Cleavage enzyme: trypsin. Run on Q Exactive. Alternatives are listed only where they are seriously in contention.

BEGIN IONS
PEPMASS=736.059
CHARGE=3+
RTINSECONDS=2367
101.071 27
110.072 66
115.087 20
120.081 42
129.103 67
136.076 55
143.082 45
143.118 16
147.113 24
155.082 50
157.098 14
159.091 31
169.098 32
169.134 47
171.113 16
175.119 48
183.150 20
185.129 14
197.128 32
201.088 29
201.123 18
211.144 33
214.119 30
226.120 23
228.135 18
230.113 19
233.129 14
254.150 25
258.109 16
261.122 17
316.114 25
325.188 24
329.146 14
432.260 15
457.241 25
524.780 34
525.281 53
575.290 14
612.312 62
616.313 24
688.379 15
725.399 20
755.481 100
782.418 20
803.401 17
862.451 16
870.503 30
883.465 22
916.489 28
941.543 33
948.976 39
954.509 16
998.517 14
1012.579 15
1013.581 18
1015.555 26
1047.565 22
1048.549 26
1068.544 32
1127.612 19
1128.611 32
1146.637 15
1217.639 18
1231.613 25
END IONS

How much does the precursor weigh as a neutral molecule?
2205.155 Da, obtained as 3 × (m/z − 1.00728).

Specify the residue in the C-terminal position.
Arginine [R].

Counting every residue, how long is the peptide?
Length: 21 residues.

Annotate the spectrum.
175.12 is y1 +R, 612.31 is y6, 725.40 is y7 +L, 782.42 is y8 +G, 883.47 is y9 +T, 954.51 is y10 +A, 1068.54 is y11 +N, 1231.61 is y12 +Y, 616.31 is y12^2+, 948.98 is y18^2+, 998.52 is y19^2+ +V, 211.14 is b2 +IP, 183.15 is a2, 226.12 is int PAG, 230.11 is int ATG, 110.07 is imm(H), 136.08 is imm(Y)

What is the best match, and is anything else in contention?
IPVC(+71.04)GIIAHYNATGLPAGPDR
Conf.: 0.90

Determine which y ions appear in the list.
y1, y6, y7, y8, y9, y10, y11, y12, y18 and y19.